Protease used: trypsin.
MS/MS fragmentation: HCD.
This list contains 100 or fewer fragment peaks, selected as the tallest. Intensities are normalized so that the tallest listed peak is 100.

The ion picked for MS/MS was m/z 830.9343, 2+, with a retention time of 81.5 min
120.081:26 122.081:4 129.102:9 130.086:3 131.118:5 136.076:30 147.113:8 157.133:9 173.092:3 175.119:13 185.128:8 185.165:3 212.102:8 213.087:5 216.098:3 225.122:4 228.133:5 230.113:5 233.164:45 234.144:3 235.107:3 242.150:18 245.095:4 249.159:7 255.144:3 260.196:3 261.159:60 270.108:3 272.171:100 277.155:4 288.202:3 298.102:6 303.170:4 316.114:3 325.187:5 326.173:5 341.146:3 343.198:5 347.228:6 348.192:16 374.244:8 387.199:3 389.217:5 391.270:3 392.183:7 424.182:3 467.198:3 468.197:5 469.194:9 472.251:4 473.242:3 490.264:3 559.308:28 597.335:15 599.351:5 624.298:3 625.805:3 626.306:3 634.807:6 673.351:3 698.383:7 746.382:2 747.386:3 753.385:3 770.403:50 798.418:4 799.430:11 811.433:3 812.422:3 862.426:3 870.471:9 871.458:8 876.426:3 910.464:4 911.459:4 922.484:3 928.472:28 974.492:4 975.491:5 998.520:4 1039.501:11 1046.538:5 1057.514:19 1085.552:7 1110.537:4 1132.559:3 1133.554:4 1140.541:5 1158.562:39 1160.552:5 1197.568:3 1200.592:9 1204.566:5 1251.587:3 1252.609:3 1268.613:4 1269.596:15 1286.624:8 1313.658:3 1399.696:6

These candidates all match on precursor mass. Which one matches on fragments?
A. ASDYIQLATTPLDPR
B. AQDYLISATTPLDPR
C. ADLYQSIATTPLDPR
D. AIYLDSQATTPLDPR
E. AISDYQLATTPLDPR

Answer: D

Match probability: 99%
Identified fragments: Y immonium at 136.076 | a2 at 157.133 | y1 at 175.119 | b2 at 185.128 | y2-NH3 at 255.144 | y2 at 272.171 | internal PLD at 326.173 | b3 at 348.192 | y3 at 387.199 | internal YLD at 392.183 | y5 at 597.335 | y6 at 698.383 | y7 at 799.430 | b8 at 862.426 | y8 at 870.471 | y9 at 998.520 | y10 at 1085.552 | y11 at 1200.592 | y12 at 1313.658